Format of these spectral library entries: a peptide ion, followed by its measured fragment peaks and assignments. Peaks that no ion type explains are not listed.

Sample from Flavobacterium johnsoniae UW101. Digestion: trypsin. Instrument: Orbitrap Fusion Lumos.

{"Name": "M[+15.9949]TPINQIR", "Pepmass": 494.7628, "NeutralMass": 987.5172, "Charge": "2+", "data": {"175.118": [10, "y1"], "183.148": [8, "int. PI-CO"], "211.143": [3, "int. PI"], "221.094": [19, "a2"], "243.107": [2, "int. NQ"], "249.089": [14, "b2"], "288.201": [2, "y2"], "370.722": [15, "y6 2+"], "412.241": [4, "y7-H2O 2+"], "416.260": [4, "y3"], "453.242": [3, "int. PINQ"], "485.761": [4, "p-H2O 2+"], "513.274": [5, "y4-NH3"], "530.301": [32, "y4"], "643.385": [21, "y5"], "723.411": [6, "y6-NH3"], "740.436": [100, "y6"], "841.481": [4, "y7"]}}
Assignment confidence: almost certain, 99%

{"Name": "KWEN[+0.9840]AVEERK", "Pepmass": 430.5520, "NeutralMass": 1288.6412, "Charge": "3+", "data": {"129.101": [43, "y1-H2O"], "147.112": [7, "y1"], "159.091": [22, "immonium W"], "272.147": [10, "y4-H2O 2+"], "298.155": [7, "b2-NH3"], "303.212": [13, "y2"], "316.129": [9, "int. WE"], "330.686": [10, "y5 2+"], "366.204": [8, "y6 2+"], "415.191": [20, "int. EER"], "432.254": [34, "y3"], "444.219": [8, "b3"], "502.190": [8, "int. WEN[+0.9840]A"], "541.240": [17, "b4-H2O"], "542.221": [11, "b4-NH3"], "543.285": [21, "y4-H2O"], "559.249": [17, "b4"], "561.296": [100, "y4"], "572.763": [7, "y9-NH3 2+"], "613.261": [11, "b5-NH3"], "630.283": [19, "b5"], "660.365": [27, "y5"], "729.348": [7, "b6"], "731.402": [11, "y6"], "846.426": [19, "y7"], "975.474": [7, "y8"]}}
Assignment confidence: almost certain, 99%